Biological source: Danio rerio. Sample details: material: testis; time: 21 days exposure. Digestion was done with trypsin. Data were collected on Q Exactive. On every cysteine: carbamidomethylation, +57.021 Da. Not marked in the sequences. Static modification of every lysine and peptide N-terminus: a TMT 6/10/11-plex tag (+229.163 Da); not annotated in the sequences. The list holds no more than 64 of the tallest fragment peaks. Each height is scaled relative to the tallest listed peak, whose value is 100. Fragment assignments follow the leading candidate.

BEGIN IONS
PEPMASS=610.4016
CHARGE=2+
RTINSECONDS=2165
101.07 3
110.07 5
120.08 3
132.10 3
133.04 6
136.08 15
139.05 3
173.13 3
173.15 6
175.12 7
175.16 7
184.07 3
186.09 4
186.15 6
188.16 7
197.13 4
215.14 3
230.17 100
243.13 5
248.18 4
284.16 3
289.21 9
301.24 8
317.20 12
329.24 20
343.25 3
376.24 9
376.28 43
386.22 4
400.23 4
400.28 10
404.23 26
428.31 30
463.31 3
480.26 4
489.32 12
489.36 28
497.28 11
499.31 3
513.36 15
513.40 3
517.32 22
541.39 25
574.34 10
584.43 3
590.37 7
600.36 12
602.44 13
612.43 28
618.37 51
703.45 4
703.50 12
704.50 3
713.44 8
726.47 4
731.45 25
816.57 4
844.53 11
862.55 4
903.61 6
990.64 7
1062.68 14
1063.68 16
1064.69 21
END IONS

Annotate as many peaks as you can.
mz,ion
197.13,int(LT-H2O)
215.14,int(LT)
230.17,intact tag
289.21,a1
317.20,b1
376.24,a2
376.28,y1
386.22,b2-H2O
400.28,y5-NH3++
404.23,b2
489.32,a3
489.36,y2
499.31,b3-H2O
517.32,b3
584.43,y3-H2O
590.37,a4
600.36,b4-H2O
602.44,y3
618.37,b4
713.44,b5-H2O
731.45,b5
816.57,y5
844.53,b6
903.61,y6

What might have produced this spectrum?
#1 SSLTILK (99%)